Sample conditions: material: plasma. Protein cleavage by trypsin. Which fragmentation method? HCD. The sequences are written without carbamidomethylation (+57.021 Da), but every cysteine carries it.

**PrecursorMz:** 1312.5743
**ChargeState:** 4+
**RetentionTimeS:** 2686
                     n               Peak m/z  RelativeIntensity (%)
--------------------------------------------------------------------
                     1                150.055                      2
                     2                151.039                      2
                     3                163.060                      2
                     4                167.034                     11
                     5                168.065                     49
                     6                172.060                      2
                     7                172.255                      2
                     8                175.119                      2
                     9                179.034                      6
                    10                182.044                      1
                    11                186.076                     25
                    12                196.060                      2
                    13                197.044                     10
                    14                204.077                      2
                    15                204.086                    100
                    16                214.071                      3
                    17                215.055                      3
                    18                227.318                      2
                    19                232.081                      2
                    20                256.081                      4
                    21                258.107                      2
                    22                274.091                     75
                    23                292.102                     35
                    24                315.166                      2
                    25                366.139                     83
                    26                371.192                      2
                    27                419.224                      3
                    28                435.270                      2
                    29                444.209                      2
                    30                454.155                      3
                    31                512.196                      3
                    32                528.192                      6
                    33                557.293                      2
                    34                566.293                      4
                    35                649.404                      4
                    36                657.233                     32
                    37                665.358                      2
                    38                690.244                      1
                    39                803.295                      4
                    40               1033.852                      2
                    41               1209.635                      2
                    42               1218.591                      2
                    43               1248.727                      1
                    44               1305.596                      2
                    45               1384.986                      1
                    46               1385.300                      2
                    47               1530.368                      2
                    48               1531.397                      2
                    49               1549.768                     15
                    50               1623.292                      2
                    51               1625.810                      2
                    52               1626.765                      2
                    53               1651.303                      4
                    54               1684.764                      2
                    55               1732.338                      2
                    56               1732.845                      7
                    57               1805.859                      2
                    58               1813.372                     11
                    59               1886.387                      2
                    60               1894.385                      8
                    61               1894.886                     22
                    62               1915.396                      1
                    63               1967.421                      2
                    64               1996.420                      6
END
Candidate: SVQEIQATFFYFTPN[+2350.8304]KTEDTIFLR picked at isotope +1
Probability correct: 0.90
Elemental formula: C225H345N37O105 | Theoretical neutral mass: 5245.2794 Da | Bonds covered: 6 of 23 | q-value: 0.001 | Residues whose order the peaks leave open: S1-Q3, Q6-D19, T20-I21, F22-L23
Peak annotations: 168.065 oxonium HexNAc-2H2O, 175.119 y1, 186.076 oxonium HexNAc-H2O, 204.086 oxonium HexNAc, 258.107 internal QE, 274.091 oxonium NeuAc-H2O, 292.102 oxonium NeuAc, 315.166 b3, 366.139 oxonium HexHexNAc, 371.192 internal QEI, 435.270 y3, 444.209 b4, 512.196 oxonium HexHexNAcFuc, 528.192 oxonium Hex2HexNAc, 557.293 b5, 649.404 y5, 657.233 oxonium HexHexNAcNeuAc, 1549.768 Y1++, 1651.303 Y2++, 1732.338 Y3++, 1732.845 Y3++ isotope, 1813.372 Y4++, 1894.385 Y5++, 1894.886 Y5++ isotope